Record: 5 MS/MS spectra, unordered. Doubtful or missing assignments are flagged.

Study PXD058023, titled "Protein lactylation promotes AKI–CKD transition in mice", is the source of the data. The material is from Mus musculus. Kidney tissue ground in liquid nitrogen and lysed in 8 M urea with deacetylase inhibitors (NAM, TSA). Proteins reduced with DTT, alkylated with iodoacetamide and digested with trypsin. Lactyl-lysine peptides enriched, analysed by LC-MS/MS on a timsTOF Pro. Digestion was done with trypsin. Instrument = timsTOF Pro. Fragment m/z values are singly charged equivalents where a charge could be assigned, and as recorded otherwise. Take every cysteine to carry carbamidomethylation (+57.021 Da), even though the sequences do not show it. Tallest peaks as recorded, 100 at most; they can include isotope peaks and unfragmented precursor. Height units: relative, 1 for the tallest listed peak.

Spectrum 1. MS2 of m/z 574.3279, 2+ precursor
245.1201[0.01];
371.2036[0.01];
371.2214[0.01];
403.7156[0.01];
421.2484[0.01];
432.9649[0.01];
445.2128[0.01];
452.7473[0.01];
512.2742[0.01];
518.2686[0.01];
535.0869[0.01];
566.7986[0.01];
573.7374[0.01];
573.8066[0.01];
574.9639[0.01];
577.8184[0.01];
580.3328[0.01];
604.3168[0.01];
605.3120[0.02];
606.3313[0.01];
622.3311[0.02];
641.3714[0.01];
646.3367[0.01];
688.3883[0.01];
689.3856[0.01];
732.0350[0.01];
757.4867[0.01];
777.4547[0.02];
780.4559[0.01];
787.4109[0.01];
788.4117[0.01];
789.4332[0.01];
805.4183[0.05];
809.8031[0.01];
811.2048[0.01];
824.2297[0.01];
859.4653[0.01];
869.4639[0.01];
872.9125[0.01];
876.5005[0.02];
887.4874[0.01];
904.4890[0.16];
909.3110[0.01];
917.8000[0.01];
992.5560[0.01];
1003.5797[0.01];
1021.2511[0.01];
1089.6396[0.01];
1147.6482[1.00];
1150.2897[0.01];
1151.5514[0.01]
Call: RVDFSK(lac)VPK
Confidence in the match: 0.90
Mass error: +1.3 ppm
Measured neutral mass: 1146.641 Da
Fragment assignments: 777.45 y6, 371.20 b3, 518.27 b4, 605.31 b5, 805.42 b6, 904.49 b7, 452.75 b7++, 787.41 b6-H2O, 1147.65 parent

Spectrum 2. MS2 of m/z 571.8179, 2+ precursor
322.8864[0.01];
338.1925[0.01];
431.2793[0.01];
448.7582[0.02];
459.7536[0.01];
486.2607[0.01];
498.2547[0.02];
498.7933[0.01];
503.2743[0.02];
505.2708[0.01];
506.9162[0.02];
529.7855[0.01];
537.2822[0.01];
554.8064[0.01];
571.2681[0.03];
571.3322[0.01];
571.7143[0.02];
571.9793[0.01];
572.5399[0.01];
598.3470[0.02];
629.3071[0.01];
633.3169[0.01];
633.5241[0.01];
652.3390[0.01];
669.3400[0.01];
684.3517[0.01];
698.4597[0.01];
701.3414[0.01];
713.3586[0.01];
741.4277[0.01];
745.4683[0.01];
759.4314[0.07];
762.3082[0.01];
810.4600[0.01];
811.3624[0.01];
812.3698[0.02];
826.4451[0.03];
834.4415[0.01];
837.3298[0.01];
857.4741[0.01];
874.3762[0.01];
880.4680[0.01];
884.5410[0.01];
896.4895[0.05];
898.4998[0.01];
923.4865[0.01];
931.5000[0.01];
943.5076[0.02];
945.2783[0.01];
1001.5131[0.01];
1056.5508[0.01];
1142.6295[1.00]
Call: FVHK(hib)DLAAR
Confidence in the match: 0.40
Measured neutral mass: 1141.621 Da
Fragment assignments: 759.43 y6, 896.49 y7, 448.76 y7++, 713.36 b5, 826.45 b6, 741.43 y6-H2O, 880.47 b7-NH3, 1142.63 parent

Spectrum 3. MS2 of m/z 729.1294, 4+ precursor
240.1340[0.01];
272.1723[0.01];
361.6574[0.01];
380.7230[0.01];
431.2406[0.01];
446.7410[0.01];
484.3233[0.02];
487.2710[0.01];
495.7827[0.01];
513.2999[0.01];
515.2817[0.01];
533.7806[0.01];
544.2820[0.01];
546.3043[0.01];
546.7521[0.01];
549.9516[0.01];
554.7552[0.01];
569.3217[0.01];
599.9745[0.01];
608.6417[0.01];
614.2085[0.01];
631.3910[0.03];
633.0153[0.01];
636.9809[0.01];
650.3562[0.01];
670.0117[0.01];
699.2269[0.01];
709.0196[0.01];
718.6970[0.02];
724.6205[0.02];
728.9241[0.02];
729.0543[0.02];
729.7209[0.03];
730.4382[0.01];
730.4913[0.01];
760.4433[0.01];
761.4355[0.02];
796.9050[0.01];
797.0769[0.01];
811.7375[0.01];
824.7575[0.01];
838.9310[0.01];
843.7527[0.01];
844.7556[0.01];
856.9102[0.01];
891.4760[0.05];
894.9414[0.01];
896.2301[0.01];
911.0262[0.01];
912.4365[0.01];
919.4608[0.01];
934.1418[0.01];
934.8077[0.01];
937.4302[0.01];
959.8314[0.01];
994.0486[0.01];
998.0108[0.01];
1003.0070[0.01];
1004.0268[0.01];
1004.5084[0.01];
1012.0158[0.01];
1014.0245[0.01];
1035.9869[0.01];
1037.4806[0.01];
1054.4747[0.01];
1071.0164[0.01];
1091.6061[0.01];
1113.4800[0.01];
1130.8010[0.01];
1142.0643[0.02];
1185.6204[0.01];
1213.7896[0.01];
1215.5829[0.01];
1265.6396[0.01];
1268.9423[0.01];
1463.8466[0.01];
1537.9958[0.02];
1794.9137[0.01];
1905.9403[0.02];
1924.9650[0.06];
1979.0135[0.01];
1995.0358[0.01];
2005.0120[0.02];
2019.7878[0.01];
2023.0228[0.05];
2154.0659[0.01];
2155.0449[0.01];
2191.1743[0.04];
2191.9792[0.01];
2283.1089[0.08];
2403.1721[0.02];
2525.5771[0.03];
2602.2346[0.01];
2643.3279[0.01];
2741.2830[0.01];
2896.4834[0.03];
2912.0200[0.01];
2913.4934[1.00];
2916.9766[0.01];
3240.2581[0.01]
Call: IVVHKESGEK(hib)EEHSFTVMEFVLPR
Confidence in the match: 0.20
Runners-up: IVVHK(hib)ESGEKEEHSFTVMEFVLPR (0.15)
The site of the modification is ambiguous.
Measured neutral mass: 2912.488 Da
Fragment assignments (first sequence): 272.17 y2, 484.32 y4, 631.39 y5, 760.44 y6, 380.72 y6++, 891.48 y7, 495.78 y8++, 1091.61 y9, 546.30 y9++, 2602.23 y21, 934.14 y23+++, 2023.02 b17, 1012.02 b17++, 2154.07 b18, 718.70 b18+++, 2283.11 b19, 1142.06 b19++, 1215.58 b20++, 843.75 b21+++, 487.27 y8-NH3++, 1905.94 b16-H2O, 2005.01 b17-H2O, 1003.01 b17-H2O++, 1995.04 a17, 724.62 parent-H2O++++, 2913.49 parent

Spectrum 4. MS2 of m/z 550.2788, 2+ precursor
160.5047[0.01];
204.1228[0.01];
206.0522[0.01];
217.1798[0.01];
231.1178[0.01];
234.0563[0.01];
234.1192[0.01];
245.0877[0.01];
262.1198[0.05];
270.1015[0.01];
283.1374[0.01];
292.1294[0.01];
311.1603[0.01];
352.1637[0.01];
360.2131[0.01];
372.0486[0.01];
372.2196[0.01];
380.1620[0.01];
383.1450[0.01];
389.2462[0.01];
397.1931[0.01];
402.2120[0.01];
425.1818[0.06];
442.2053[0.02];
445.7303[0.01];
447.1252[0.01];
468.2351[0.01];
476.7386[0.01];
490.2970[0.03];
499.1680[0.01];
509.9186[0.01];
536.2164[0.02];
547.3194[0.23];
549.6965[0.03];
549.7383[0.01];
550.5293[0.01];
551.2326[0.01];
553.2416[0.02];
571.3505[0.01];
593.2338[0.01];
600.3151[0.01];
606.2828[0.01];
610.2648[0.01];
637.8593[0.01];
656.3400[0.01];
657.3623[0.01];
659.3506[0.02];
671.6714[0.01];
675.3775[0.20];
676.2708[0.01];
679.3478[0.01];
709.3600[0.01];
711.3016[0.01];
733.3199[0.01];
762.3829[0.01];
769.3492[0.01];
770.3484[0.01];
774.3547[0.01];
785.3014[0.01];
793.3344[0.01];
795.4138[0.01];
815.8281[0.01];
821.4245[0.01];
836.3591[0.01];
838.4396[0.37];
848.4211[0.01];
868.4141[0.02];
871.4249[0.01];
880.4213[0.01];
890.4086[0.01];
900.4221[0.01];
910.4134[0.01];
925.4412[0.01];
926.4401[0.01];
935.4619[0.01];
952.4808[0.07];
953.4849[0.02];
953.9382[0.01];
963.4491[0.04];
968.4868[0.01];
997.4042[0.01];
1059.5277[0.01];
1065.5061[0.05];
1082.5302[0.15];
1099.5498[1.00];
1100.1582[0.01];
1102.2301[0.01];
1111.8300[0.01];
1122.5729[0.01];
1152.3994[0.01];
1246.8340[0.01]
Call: FNYQGTK(hib)R
Confidence in the match: 0.90
Mass error: -2.5 ppm
Measured neutral mass: 1098.543 Da
Fragment assignments: 389.25 y2, 490.30 y3, 547.32 y4, 675.38 y5, 838.44 y6, 952.48 y7, 262.12 b2, 425.18 b3, 553.24 b4, 610.26 b5, 711.30 b6, 925.44 b7, 372.22 y2-NH3, 657.36 y5-H2O, 935.46 y7-NH3, 468.24 y7-NH3++, 536.22 b4-NH3, 593.23 b5-NH3, 1099.55 parent, 292.13 int YQ, 953.48 y7 13C

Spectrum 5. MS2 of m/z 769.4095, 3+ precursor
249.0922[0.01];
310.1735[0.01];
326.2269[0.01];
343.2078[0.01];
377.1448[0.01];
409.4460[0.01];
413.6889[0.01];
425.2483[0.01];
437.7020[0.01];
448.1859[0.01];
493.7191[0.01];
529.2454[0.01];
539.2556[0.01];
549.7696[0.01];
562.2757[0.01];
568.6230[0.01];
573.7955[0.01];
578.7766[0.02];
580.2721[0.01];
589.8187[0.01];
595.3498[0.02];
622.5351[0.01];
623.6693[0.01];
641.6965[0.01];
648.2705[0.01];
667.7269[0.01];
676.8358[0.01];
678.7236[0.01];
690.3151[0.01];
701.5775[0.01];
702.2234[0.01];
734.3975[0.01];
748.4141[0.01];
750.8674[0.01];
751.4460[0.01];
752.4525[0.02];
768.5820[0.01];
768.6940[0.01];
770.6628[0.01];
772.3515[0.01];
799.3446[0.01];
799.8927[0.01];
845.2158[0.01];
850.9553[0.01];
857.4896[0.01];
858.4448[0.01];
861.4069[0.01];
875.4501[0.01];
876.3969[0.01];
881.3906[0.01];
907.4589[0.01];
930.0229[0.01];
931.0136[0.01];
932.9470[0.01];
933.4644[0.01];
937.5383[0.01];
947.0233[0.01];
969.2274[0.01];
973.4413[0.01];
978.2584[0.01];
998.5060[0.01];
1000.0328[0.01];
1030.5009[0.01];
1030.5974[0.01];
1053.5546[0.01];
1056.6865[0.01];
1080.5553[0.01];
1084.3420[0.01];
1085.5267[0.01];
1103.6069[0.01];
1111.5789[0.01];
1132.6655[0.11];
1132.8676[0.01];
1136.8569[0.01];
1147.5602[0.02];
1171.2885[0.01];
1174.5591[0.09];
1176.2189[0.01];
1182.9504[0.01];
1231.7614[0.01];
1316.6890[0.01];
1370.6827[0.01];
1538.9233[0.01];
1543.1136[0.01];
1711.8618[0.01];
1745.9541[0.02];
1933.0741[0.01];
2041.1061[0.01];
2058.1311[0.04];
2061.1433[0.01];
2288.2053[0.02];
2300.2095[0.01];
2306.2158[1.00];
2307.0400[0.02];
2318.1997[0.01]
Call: TM(ox)QALEFHTVPVEVLAK(hib)YK
Confidence in the match: 0.40
Measured neutral mass: 2305.207 Da
Fragment assignments: 310.17 y2, 595.35 y4, 1132.67 y9, 1745.95 y14, 930.02 y15++, 2058.13 y17, 249.09 b2, 377.14 b3, 448.19 b4, 690.32 b6, 1174.56 b10, 1370.68 b12, 799.89 b14++, 1711.86 b15, 1080.56 b18++, 2041.11 y17-NH3, 529.25 b9-H2O++, 578.78 b10-H2O++, 676.84 b12-H2O++, 2306.22 parent